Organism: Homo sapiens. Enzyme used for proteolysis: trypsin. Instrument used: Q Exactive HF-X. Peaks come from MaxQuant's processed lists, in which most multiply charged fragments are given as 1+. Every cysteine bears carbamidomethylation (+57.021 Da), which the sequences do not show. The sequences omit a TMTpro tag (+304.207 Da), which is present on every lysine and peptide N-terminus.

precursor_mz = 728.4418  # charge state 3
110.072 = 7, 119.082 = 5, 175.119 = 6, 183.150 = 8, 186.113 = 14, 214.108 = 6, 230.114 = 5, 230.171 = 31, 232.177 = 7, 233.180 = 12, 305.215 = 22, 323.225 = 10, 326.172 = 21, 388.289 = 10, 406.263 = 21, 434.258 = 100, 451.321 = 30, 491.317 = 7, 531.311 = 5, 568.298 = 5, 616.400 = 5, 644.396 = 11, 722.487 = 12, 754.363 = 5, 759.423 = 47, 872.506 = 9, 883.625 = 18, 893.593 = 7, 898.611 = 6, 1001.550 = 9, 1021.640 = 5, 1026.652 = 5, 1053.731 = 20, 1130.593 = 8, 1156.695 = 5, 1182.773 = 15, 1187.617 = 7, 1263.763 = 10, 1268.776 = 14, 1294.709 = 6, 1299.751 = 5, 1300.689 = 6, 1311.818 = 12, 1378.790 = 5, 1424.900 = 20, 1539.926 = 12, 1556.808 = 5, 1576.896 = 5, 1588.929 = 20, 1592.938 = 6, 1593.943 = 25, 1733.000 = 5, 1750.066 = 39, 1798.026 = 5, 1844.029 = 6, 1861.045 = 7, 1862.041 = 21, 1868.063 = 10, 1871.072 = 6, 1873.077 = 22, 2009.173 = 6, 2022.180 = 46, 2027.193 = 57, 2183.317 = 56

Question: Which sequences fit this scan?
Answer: EPIDIEEGIKK [almost certain, 99%]

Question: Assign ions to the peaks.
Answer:
  434.26 b1
  2183.32 precursor
  759.42 b4
  1750.07 y10
  451.32 y1
  305.22 intact tag
  326.17 internal-PID
  406.26 a1
  1053.73 y4
  1424.90 y7
  883.63 y2
  1182.77 y5
  1539.93 y8
  1311.82 y6
  644.40 b3
  872.51 b5
  1001.55 b6
  1130.59 b7
  1187.62 b8
  1300.69 b9
  1733.00 b10
  616.40 a3
  531.31 b2
  568.30 internal-PIDIE

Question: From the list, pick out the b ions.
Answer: b1, b2, b3, b4, b5, b6, b7, b8, b9 and b10.

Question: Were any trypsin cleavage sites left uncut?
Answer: Yes: after K10 (1 in all).

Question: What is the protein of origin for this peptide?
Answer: Succinate--CoA ligase [ADP-forming] subunit beta, mitochondrial (SUCLA2, Q9P2R7), residues 206 to 216.

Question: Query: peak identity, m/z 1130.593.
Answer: At m/z 1130.593: b7, corresponding to the first 7 residues (EPIDIEE), charge 1+.